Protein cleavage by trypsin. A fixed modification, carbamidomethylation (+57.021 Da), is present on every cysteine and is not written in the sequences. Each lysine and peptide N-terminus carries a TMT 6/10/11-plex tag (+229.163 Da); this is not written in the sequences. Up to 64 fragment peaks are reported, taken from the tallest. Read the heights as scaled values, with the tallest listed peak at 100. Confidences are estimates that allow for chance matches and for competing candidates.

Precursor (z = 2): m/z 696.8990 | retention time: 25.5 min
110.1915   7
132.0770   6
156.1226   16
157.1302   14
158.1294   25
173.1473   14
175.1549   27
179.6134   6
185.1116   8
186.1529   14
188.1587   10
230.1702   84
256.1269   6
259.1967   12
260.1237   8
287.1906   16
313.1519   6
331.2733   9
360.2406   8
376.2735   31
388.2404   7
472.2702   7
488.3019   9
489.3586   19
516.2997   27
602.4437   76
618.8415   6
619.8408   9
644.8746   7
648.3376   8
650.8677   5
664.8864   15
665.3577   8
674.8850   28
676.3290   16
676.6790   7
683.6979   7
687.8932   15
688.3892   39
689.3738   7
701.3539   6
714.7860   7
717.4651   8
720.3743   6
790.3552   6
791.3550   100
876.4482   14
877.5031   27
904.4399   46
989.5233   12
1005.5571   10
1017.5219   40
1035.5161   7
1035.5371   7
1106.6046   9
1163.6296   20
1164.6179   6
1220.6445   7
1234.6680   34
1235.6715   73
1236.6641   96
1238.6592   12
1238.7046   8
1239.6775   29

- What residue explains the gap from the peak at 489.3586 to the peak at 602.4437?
  A gap of 113.0851 fits leucine or isoleucine (L/I), residue mass 113.0841.

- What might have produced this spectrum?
  GTQCDLIK
Posterior probability: 99%
Competing matches: -

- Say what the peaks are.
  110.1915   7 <?>
132.0770   6 <?>
156.1226   16 <?>
157.1302   14 <?>
158.1294   25 <?>
173.1473   14 <?>
175.1549   27 <?>
179.6134   6 <?>
185.1116   8 <?>
186.1529   14 <?>
188.1587   10 <?>
230.1702   84 <cleaved tag>
256.1269   6 <?>
259.1967   12 <a1>
260.1237   8 <?>
287.1906   16 <b1>
313.1519   6 <?>
331.2733   9 <?>
360.2406   8 <a2>
376.2735   31 <y1>
388.2404   7 <b2>
472.2702   7 <?>
488.3019   9 <a3>
489.3586   19 <y2>
516.2997   27 <b3>
602.4437   76 <y3>
618.8415   6 <?>
619.8408   9 <?>
644.8746   7 <?>
648.3376   8 <a4>
650.8677   5 <?>
664.8864   15 <?>
665.3577   8 <?>
674.8850   28 <?>
676.3290   16 <b4>
676.6790   7 <?>
683.6979   7 <?>
687.8932   15 <parent-H2O++>
688.3892   39 <parent-NH3++>
689.3738   7 <?>
701.3539   6 <?>
714.7860   7 <?>
717.4651   8 <y4>
720.3743   6 <?>
790.3552   6 <?>
791.3550   100 <b5>
876.4482   14 <a6>
877.5031   27 <y5>
904.4399   46 <b6>
989.5233   12 <a7>
1005.5571   10 <y6>
1017.5219   40 <b7>
1035.5161   7 <?>
1035.5371   7 <?>
1106.6046   9 <y7>
1163.6296   20 <?>
1164.6179   6 <?>
1220.6445   7 <?>
1234.6680   34 <?>
1235.6715   73 <?>
1236.6641   96 <?>
1238.6592   12 <?>
1238.7046   8 <?>
1239.6775   29 <?>

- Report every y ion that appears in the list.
  y1, y2, y3, y4, y5, y6 and y7.

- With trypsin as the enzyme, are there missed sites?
  Zero missed sites.

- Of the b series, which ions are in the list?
  b1, b2, b3, b4, b5, b6 and b7.